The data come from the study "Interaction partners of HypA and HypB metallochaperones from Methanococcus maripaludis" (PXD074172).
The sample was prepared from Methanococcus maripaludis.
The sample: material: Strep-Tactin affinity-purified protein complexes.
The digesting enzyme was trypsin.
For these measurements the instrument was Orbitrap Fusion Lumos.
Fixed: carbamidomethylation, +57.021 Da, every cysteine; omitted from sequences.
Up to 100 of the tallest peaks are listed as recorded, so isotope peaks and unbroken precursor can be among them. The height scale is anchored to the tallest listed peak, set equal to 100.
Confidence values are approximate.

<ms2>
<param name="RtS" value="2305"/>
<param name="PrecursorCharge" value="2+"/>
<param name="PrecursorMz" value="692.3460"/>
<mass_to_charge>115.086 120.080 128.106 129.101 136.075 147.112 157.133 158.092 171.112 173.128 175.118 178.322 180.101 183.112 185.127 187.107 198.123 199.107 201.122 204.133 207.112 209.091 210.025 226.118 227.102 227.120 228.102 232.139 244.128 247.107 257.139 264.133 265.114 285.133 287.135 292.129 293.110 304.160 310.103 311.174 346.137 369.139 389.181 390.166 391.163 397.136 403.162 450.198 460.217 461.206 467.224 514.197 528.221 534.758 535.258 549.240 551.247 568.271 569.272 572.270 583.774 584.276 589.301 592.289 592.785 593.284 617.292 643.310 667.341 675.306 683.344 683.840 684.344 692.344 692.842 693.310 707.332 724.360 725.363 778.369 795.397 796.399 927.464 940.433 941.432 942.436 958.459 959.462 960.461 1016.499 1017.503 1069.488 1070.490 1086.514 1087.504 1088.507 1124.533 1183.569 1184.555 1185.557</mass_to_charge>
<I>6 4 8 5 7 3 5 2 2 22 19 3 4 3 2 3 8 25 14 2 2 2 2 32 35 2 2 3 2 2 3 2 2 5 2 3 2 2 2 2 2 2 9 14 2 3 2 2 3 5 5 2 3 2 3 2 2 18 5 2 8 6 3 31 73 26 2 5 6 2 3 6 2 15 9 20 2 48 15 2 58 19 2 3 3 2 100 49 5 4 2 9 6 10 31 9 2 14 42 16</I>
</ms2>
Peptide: VTPQYAGVTYER [0.99]
Backbone bonds with an ion: 10 of 11
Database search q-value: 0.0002
From protein: F420-dependent formate dehydrogenase 1 subunit alpha (fdhA1, Q6LXQ1)
Residues: 498-509
Species: Methanococcus maripaludis
Precursor neutral mass: 1382.677 Da
Peak assignments: immonium Y (136.075), y_1-17 (158.092), int. TP-28 (171.112), a_2 (173.128), y_1 (175.118), b_2-18 (183.112), int. PQ-28 (198.123), int. TP (199.107), b_2 (201.122), int. PQ (226.118), int. PQ+i (227.120), int. QY-28 (264.133), y_2-17 (287.135), int. QY (292.129), int. YE (293.110), y_2 (304.160), int. PQY (389.181), y_3-17 (450.198), int. PQYA (460.217), y_3 (467.224), y_9-18^2 (534.758), y_4-17 (551.247), y_4 (568.271), y_4+i (569.272), b_5-17 (572.270), y_10-17^2 (583.774), y_10-17^2+i (584.276), b_5 (589.301), y_10^2 (592.289), b_6-17 (643.310), y_5 (667.341), p-18^2 (683.344), p^2 (692.344), p^2+i (692.842), y_6-17 (707.332), y_6 (724.360), y_6+i (725.363), y_7-17 (778.369), y_7 (795.397), y_7+i (796.399), y_8 (958.459), y_8+i (959.462), y_8+2i (960.461), y_9-17 (1069.488), y_9-17+i (1070.490), y_9 (1086.514), y_10 (1183.569)